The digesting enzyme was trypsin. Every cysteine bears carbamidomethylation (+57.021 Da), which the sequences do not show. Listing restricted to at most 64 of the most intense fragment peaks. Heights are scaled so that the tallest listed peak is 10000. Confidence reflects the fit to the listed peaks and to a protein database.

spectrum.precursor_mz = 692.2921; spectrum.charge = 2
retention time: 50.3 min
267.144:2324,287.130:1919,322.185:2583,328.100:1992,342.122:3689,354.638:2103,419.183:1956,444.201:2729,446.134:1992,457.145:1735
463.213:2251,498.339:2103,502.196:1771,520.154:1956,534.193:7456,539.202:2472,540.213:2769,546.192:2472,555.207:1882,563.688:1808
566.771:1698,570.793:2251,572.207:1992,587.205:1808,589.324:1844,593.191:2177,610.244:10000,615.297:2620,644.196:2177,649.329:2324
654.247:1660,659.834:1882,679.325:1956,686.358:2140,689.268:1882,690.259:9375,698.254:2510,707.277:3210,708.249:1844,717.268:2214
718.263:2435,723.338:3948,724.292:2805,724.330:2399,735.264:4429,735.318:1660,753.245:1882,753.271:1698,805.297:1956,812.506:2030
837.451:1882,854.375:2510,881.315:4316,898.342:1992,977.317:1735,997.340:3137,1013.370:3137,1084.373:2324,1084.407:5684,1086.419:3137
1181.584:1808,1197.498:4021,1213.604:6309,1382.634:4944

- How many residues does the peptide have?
  12 residues in total.

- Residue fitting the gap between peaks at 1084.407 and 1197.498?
  Taking the difference yields 113.091, in agreement with leucine or isoleucine (L/I), residue mass 113.084.

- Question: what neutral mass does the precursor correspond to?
  1382.570 Da, i.e. (m/z − 1.00728) × 2.

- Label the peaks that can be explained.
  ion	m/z
b4-H2O	457.145
b5	572.207
y6	649.329
b6-H2O	717.268
b6-NH3	718.263
b6	735.264
b7-NH3	881.315
b7	898.342
b8	1013.370
b9	1084.407
b10	1197.498

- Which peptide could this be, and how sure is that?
  EACNPYYDALPA (0.99)

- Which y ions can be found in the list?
  y6.